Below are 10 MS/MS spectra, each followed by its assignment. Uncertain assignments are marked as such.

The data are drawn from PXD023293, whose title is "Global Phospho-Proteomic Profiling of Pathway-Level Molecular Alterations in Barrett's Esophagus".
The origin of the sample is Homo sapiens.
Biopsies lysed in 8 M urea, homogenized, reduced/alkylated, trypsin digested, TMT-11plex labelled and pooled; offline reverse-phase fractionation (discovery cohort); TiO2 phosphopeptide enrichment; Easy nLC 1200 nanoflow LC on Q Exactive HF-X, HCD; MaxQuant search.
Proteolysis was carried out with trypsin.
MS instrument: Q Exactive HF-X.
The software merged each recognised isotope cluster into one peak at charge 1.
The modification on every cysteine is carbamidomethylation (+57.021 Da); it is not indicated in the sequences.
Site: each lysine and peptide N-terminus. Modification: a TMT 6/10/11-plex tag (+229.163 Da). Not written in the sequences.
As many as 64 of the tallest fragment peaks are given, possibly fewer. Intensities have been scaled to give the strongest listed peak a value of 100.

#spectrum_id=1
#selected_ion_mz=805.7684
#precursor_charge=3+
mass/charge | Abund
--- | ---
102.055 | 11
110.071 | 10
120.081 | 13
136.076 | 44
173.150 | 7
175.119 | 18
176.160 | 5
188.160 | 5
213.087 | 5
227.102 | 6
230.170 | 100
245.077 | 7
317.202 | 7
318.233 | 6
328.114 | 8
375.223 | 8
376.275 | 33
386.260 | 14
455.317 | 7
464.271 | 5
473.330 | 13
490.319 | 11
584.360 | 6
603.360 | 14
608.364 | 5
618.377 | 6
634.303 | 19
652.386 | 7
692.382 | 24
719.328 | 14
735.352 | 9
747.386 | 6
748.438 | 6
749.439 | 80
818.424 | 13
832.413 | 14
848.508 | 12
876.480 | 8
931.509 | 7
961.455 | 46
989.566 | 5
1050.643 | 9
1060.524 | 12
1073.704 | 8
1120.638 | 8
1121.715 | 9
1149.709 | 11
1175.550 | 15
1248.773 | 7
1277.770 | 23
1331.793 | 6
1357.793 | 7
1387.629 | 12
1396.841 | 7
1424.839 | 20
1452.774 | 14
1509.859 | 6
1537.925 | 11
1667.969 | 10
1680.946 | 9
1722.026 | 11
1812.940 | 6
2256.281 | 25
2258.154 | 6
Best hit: FQDN[+0.9840]GACGYVLKPAFLR (40%)
Ions assigned: immonium F at 120.081, immonium Y at 136.076, y1 at 175.119, whole tag at 230.170, y5 at 603.360, b4 at 735.352, y7 at 1073.704, y13 at 1680.946, b12 at 1812.940

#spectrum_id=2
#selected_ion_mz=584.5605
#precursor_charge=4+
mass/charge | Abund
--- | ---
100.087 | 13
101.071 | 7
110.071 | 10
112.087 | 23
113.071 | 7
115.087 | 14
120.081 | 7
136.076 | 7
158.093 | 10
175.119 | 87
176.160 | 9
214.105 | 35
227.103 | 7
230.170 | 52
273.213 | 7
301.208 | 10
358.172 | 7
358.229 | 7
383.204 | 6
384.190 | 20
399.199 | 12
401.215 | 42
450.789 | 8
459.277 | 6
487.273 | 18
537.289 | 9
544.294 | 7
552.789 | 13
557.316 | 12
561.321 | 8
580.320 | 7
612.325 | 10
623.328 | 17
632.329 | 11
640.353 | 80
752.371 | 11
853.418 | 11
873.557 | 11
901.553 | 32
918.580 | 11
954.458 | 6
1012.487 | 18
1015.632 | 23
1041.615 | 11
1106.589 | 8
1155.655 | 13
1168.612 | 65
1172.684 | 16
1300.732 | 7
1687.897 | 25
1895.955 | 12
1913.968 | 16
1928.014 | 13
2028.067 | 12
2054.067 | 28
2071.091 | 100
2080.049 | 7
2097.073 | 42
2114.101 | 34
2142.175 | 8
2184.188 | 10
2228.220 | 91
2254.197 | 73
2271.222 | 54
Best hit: AGEGKRN[+0.9840]QTTEM[+15.9949]RPER (90%)
PTMs: deamidation on N7 and oxidation on M12 | Order not fixed by the main ion series: R6-N7, T9-M12, P14-E15
Ions assigned: immonium Q at 101.071, immonium R-NH3 at 112.087, y1-NH3 at 158.093, y1 at 175.119, whole tag at 230.170, a1 at 273.213, b1 at 301.208, b2 at 358.229, y3-H2O at 383.204, y3-NH3 at 384.190, y3 at 401.215, a3 at 459.277, b3 at 487.273, b4 at 544.294, y4 at 557.316, y5-CH4SO at 640.353, a5 at 873.557, b5 at 901.553, b7-NH3 at 1155.655, b7 at 1172.684, b8 at 1300.732

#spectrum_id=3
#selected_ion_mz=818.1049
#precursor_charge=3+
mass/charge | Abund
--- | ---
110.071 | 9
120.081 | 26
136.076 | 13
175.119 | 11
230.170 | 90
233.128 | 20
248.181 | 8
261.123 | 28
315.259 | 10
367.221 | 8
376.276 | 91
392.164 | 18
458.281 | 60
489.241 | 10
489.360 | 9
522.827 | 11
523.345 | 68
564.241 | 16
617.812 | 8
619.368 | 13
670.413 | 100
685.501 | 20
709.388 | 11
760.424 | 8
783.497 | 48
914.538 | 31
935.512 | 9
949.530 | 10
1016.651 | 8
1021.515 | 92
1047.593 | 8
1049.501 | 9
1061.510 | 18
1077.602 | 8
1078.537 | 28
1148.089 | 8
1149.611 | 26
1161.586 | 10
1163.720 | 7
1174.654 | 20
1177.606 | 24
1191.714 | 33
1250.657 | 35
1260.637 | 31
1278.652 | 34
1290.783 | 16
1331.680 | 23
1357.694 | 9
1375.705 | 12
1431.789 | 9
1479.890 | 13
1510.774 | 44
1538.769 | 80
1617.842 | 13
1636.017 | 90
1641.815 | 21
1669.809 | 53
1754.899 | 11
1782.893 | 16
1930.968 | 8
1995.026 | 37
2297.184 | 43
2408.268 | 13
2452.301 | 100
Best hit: LDYREDGVTPYMIFFK (99%)
PTMs: only the fixed ones | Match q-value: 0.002 | Order not fixed by the main ion series: L1-D2, Y3-D6
Ions assigned: immonium F at 120.081, immonium Y at 136.076, whole tag at 230.170, int. PY-CO at 233.128, int. PY at 261.123, a1 at 315.259, y1 at 376.276, int. PYM at 392.164, b2 at 458.281, y2 at 523.345, int. DYRE at 564.241, y3 at 670.413, b4-NH3 at 760.424, y4 at 783.497, y5 at 914.538, b6 at 1021.515, b7-NH3 at 1061.510, y6 at 1077.602, b7 at 1078.537, a8 at 1149.611, y7 at 1174.654, b8 at 1177.606, a9 at 1250.657, b9-H2O at 1260.637, b9 at 1278.652, b10-H2O at 1357.694, b10 at 1375.705, y10 at 1431.789, a11 at 1510.774, b11 at 1538.769, a12 at 1641.815, b12 at 1669.809, a13 at 1754.899, b13 at 1782.893, y14 at 1995.026, precursor at 2452.301

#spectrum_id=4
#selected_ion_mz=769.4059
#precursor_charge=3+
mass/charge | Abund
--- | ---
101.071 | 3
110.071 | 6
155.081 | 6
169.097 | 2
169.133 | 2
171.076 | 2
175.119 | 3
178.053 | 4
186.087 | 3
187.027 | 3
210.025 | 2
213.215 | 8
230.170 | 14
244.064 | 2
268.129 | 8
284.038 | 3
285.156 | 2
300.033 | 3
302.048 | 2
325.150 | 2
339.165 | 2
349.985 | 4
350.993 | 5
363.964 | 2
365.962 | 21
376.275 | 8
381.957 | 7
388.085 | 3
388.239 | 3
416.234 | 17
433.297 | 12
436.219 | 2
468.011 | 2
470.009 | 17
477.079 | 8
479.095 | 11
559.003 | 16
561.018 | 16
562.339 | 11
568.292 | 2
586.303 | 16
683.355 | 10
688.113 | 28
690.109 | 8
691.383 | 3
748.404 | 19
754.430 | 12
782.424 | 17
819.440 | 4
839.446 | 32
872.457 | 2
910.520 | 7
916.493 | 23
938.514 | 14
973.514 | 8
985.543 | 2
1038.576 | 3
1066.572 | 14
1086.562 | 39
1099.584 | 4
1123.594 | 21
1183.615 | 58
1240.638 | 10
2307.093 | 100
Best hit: GEP[+15.9949]GPVGVQGPP[+15.9949]GPAGEEGK (75%)
Ions assigned: immonium Q at 101.071, int. GP at 155.081, int. PA at 169.097, int. P[+15.9949]G at 171.076, int. QG at 186.087, whole tag at 230.170, int. P[+15.9949]GP at 268.129, int. GVQ at 285.156, int. GPP[+15.9949]G at 325.150, int. P[+15.9949]GPA at 339.165, y1 at 376.275, a2 at 388.239, b2 at 416.234, y2 at 433.297, int. PP[+15.9949]GPA at 436.219, y3 at 562.339, b4-H2O at 568.292, b4 at 586.303, b5 at 683.355, y4 at 691.383, y5 at 748.404, a6 at 754.430, b6 at 782.424, y6 at 819.440, b7 at 839.446, a8 at 910.520, y7 at 916.493, b8 at 938.514, y8 at 973.514, a9 at 1038.576, b9 at 1066.572, y9 at 1086.562, b10 at 1123.594, y10 at 1183.615, y11 at 1240.638

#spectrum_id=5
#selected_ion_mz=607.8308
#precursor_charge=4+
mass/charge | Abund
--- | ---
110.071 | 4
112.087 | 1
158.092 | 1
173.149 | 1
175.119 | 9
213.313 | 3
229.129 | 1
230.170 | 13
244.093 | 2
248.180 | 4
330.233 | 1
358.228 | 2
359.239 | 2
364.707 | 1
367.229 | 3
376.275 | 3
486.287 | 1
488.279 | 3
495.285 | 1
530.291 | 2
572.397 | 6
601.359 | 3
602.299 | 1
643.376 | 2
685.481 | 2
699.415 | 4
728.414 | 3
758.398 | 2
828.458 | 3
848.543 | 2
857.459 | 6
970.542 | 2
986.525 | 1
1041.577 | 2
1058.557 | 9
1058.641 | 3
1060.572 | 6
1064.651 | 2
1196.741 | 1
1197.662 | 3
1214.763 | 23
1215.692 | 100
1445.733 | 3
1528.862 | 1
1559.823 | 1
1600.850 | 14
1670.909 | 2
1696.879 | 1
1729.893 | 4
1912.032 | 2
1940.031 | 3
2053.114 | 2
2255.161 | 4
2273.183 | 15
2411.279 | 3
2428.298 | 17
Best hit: EQDRPLKCDEPILSNR (90%)
PTMs: only the fixed ones | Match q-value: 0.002 | Order not fixed by the main ion series: E1-D3, P5-D9, P11-I12, S14-N15
Ions assigned: immonium R-NH3 at 112.087, y1-NH3 at 158.092, y1 at 175.119, whole tag at 230.170, b3 at 602.299, y6 at 699.415, b4 at 758.398, y7 at 828.458, b9 at 1600.850, y12 at 1670.909, b10 at 1729.893, a12 at 1912.032, b12 at 1940.031, b13 at 2053.114, precursor at 2428.298

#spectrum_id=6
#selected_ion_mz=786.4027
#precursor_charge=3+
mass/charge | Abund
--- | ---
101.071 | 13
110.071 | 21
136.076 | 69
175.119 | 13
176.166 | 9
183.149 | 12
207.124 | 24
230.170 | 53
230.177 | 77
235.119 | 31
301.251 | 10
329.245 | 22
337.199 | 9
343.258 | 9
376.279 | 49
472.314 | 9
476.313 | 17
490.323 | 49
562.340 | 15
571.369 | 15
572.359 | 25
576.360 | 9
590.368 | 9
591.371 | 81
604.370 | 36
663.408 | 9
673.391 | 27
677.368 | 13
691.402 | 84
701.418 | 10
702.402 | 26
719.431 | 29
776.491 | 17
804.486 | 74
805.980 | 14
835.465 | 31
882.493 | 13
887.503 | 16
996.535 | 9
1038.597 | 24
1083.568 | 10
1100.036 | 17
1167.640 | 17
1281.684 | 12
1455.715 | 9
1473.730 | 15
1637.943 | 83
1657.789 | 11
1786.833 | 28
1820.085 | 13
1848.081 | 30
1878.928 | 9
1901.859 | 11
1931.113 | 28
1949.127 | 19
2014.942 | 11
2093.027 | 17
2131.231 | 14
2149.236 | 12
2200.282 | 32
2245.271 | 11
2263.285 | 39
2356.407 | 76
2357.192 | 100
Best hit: ILN[+0.9840]EMRDQYEQMAEK (35%)
Ions assigned: immonium Q at 101.071, immonium Y at 136.076, whole tag at 230.170, b1 at 343.258, y1 at 376.279, b3 at 571.369, y3 at 576.360, y5 at 835.465, y11 at 1657.789, y12 at 1786.833, y13 at 1901.859, y14 at 2014.942, precursor at 2357.192

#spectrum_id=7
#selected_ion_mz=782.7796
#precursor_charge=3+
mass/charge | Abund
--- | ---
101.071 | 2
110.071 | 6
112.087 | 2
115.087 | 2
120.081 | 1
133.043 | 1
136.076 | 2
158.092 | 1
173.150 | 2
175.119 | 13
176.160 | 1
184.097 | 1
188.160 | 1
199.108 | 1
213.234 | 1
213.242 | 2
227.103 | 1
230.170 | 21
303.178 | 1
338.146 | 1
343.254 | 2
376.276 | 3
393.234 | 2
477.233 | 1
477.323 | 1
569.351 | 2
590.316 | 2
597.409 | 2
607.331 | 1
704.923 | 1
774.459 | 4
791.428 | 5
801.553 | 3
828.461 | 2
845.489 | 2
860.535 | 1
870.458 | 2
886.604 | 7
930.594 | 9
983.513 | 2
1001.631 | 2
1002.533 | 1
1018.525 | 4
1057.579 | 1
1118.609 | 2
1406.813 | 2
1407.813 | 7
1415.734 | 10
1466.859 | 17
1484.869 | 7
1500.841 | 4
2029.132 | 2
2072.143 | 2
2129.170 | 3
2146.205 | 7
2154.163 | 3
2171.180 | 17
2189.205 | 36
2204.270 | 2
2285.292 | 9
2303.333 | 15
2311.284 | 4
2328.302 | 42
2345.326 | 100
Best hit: SCLVRPLMNDEGLKVR at M+1 (99%)
PTMs: only the fixed ones | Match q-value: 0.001 | Order not fixed by the main ion series: V4-R5, P6-D10, G12-K14
Ions assigned: immonium R-NH3 at 112.087, immonium C(cam) at 133.043, y1-NH3 at 158.092, y1 at 175.119, whole tag at 230.170, b2 at 477.233, b3 at 590.316, y5 at 801.553, b5-NH3 at 828.461, b5 at 845.489, y6 at 930.594, b10 at 1415.734, y11 at 1500.841, y15 at 2029.132, b14 at 2072.143, precursor at 2345.326

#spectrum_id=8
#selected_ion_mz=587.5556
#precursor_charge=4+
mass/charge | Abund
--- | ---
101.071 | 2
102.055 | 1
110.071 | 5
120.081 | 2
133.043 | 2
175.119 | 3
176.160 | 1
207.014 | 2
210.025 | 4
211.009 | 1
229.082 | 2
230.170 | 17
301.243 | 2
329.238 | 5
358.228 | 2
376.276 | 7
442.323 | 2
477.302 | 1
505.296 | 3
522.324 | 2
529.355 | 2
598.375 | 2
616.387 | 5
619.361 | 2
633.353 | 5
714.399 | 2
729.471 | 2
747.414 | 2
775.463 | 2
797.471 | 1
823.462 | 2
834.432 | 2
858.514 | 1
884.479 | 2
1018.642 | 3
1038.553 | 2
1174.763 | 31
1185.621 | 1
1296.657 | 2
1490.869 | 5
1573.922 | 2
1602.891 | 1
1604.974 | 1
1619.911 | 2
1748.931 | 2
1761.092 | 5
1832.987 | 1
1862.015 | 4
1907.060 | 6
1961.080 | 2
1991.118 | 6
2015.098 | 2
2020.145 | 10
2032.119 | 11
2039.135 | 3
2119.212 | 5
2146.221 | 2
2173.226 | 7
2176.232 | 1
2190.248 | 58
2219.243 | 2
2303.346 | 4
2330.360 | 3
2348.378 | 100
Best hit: AGFQCQIQFGPHNEQK (90%)
PTMs: only the fixed ones | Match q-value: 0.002 | Order not fixed by the main ion series: A1-G2, C5-Q8, G10-P11, N13-Q15
Ions assigned: immonium Q at 101.071, immonium E at 102.055, immonium H at 110.071, immonium F at 120.081, immonium C(cam) at 133.043, whole tag at 230.170, b2 at 358.228, y1 at 376.276, a3 at 477.302, b3 at 505.296, b4 at 633.353, y4 at 747.414, y5 at 884.479, y7 at 1038.553, y8 at 1185.621, y9-NH3 at 1296.657

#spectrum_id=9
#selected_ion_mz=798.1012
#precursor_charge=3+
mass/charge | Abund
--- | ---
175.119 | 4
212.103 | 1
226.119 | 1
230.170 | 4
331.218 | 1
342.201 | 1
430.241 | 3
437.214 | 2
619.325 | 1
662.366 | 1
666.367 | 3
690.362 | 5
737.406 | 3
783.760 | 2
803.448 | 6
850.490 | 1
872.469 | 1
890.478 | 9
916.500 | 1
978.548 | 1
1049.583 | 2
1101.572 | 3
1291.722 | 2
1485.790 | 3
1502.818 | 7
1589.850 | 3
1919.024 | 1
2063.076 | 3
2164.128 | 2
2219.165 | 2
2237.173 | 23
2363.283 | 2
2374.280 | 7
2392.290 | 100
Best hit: TGSSGALSPGGPQAQIAPRPASR (90%)
PTMs: only the fixed ones | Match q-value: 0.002 | Order not fixed by the main ion series: G2-G5, P9-G11, P12-A17, P18-R19, P20-S22
Ions assigned: y1 at 175.119, int. PGG at 212.103, whole tag at 230.170, b1 at 331.218, y6(2+) at 342.201, y4 at 430.241, int. PGGPQ at 437.214, b5 at 619.325, a6 at 662.366, y6-NH3 at 666.367, b6 at 690.362, y7-NH3 at 737.406, b7 at 803.448, y8-NH3 at 850.490, b8-H2O at 872.469, b8 at 890.478, y9-NH3 at 978.548, y10-NH3 at 1049.583, b11 at 1101.572, y12 at 1291.722, y15-NH3 at 1485.790, y15 at 1502.818, y16 at 1589.850, precursor at 2392.290

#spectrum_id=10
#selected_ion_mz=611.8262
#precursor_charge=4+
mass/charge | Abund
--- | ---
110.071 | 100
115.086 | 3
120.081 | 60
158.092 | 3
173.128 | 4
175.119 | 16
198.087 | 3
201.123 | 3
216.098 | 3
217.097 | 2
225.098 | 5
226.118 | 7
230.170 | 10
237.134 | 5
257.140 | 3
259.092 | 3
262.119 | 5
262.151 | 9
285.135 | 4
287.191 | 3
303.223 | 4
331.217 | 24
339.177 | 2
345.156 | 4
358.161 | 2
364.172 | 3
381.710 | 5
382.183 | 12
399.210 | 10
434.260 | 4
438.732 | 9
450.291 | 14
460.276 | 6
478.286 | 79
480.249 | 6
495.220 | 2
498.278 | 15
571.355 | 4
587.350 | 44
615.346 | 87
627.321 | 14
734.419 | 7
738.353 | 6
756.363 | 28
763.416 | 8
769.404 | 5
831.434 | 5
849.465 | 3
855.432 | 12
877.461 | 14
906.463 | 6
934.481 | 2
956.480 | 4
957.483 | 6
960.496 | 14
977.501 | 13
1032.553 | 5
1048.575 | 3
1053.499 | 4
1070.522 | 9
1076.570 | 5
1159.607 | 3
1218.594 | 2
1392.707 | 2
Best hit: SDVTHHAVTSQLPQVPAGAGSR (80%)
Ions assigned: immonium H at 110.071, y1-NH3 at 158.092, y1 at 175.119, int. AGS-H2O at 198.087, int. AGS at 216.098, int. PAG at 226.118, whole tag at 230.170, y2 at 262.151, b7-H2O(2+) at 480.249, b5 at 769.404, b6 at 906.463, b7 at 977.501, a8 at 1048.575, b8 at 1076.570, b9-H2O at 1159.607, b11 at 1392.707